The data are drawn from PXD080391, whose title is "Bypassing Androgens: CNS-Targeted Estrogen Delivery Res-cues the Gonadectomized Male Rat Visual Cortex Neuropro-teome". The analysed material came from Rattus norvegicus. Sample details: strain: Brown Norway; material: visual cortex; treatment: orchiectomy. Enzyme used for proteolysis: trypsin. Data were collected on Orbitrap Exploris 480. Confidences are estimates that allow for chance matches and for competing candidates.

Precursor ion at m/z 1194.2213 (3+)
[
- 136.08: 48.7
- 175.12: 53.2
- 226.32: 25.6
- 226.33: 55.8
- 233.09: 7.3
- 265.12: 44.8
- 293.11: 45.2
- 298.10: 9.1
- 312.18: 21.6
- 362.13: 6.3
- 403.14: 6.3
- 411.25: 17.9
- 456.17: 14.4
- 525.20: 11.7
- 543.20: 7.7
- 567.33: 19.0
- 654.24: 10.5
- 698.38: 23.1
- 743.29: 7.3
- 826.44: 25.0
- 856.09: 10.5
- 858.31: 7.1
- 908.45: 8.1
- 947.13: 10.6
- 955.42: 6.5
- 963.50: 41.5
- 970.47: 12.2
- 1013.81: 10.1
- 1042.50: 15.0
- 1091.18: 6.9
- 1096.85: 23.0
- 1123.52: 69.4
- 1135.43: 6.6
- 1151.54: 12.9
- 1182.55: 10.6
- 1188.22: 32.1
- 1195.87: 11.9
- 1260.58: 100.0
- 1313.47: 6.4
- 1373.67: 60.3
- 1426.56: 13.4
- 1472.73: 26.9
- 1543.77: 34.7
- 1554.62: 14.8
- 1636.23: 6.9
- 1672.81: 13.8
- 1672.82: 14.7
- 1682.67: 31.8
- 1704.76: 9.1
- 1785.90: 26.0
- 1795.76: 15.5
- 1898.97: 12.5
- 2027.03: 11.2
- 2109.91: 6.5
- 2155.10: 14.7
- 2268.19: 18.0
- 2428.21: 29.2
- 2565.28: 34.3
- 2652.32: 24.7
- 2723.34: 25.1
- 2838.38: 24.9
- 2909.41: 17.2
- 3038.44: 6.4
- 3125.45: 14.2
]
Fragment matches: {"1260.58": "y10", "1123.52": "y9", "1373.67": "y11", "175.12": "y1", "136.08": "immonium Y", "293.11": "b2", "265.12": "a2", "963.50": "y8", "1543.77": "y13", "2565.28": "y21", "1188.22": "precursor-18^3", "1682.67": "b14", "2428.21": "y20", "1472.73": "y12", "1785.90": "y15", "2723.34": "y23", "826.44": "y7", "2838.38": "y24", "2652.32": "y22", "698.38": "y6", "1096.85": "y28^3", "312.18": "y2", "567.33": "y5", "2268.19": "y19", "411.25": "y3", "2909.41": "y25", "1795.76": "b15", "1042.50": "y27^3", "1554.62": "b13", "2155.10": "y18", "1672.82": "y14", "456.17": "b3", "1426.56": "b12", "1898.97": "y16", "525.20": "b4-18", "2027.03": "y17", "654.24": "b5-18", "298.10": "int HC(cam)", "543.20": "b4", "743.29": "b6", "858.31": "b7", "1135.43": "b10-18", "3038.44": "y26", "1313.47": "b11", "403.14": "int SEAD"}
Rank 1: EYYSEADASHC(cam)IQQILEAVLHC(cam)HQMGVVHR
How sure: 0.99
Monoisotopic mass: 3579.6446 Da; Mass error: -0.7 ppm; Matched intensity: 82%; Precursor neutral mass: 3579.642 Da; Order taken from the database: E1-Y2, G26-V27